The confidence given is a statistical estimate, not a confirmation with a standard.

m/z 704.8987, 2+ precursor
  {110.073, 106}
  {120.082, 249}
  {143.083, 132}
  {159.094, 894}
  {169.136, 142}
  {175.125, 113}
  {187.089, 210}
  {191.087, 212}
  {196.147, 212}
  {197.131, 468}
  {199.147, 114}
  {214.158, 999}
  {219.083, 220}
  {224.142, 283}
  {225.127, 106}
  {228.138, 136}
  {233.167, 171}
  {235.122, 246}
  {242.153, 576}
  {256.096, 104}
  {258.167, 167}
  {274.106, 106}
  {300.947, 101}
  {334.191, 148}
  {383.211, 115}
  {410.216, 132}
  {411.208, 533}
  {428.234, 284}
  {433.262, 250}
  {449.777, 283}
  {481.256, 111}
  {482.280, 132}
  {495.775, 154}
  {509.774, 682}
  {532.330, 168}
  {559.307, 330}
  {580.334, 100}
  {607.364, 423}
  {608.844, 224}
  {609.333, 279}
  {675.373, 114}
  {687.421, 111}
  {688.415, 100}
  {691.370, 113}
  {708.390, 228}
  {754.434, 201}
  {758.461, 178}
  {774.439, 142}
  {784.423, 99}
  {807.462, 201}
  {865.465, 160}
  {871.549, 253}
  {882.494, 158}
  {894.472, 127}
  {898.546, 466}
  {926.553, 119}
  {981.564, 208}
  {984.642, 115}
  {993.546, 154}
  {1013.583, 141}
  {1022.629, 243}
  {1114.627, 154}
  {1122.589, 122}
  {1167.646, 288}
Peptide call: QLWVQFPHVVVG
P(correct): 90%
PTMs: none
Molecular formula: C69H101N17O15
Calculated mass: 1407.7663 Da
Matched intensity: 56%
Backbone bonds with an ion: 5 of 11
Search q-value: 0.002
Residues the ladder does not order: Q1-L2, P7-G12
Annotated peaks: 607.36 y6; 754.43 y7 +F; 882.49 y8 +Q; 981.56 y9 +V; 1167.65 y10 +W; 242.15 b2 +QL; 428.23 b3 +W; 865.47 y8-NH3; 224.14 b2-H2O; 225.13 b2-NH3; 411.21 b3-NH3; 784.42 b6-H2O; 509.77 b8-H2O++; 559.31 b9-H2O++; 608.84 b10-H2O++; 609.33 b10-NH3++; 214.16 a2; 199.15 internal VV; 228.14 internal VQ; 235.12 internal PH; 334.19 internal PHV; 433.26 internal PHVV; 532.33 internal PHVVV; 110.07 Imm-H; 120.08 Imm-F; 159.09 Imm-W

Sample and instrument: Sample details: material: bacterial cells; medium: meat simulation medium; time: exponential growth phase. The protein sample was treated with trypsin for digestion. MS/MS on Q Exactive HF-X, fragmentation by HCD.